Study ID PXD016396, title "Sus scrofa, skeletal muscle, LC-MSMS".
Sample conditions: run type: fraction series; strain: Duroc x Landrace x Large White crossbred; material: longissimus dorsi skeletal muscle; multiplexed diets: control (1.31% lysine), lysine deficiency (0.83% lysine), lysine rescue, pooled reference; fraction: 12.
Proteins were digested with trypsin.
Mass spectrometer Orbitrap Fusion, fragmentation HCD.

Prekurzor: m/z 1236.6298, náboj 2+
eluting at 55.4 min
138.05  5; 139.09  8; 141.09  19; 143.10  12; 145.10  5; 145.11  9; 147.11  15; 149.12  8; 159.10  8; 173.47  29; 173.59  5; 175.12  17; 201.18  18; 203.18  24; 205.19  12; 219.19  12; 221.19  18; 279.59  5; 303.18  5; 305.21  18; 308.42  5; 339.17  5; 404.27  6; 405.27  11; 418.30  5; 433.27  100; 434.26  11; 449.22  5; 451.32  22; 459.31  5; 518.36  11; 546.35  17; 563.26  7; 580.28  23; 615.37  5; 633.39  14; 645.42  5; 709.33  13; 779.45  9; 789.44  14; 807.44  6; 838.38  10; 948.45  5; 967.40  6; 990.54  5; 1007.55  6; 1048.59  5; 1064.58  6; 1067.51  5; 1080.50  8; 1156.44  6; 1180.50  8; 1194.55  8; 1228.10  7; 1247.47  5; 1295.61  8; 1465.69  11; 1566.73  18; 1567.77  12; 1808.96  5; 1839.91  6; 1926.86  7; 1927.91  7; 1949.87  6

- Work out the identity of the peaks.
  y1: 175.12
y2: 303.18
a1: 405.27
b1: 433.27
y3-NH3: 449.22
a2: 518.36
b2: 546.35
y4-NH3: 563.26
y4: 580.28
b3-H2O: 615.37
b3: 633.39
y5: 709.33
a5: 779.45
b5-H2O: 789.44
b5: 807.44
y6: 838.38
y7: 967.40
b7-NH3: 990.54
b7: 1007.55
b8: 1064.58
y8: 1080.50
y9: 1194.55
precursor-NH3^2: 1228.10
y10: 1295.61
y12: 1465.69
y13: 1566.73

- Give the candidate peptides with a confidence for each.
  (itraq8)-QLSSSVTGLTNIEEENYQR (prob. 99%)